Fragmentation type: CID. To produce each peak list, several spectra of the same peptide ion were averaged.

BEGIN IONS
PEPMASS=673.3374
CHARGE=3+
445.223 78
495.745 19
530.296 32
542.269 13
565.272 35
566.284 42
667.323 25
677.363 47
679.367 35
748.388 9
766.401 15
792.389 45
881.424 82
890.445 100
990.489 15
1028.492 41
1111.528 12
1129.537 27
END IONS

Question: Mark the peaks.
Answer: {"y(16) 2+": 890.45, "b(8)": 881.42, "y(8) 2+": 445.22, "y(6)": 677.36, "y(7)": 792.39, "b(5)": 566.28, "b(9)": 1028.49, "b(6)": 679.37, "b(10) 2+": 565.27, "y(5)": 530.30, "b(10)": 1129.54, "precursor-H2O 3+": 667.32, "y(9) 2+": 495.75, "y(9)": 990.49, "b(7)": 766.40, "b(10)-H2O": 1111.53, "b(7)-H2O": 748.39}

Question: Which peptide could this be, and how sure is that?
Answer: THVDILSDFTPDFGANLR
Probability correct: 99%

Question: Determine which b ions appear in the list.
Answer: b5, b6, b7, b8, b9 and b10.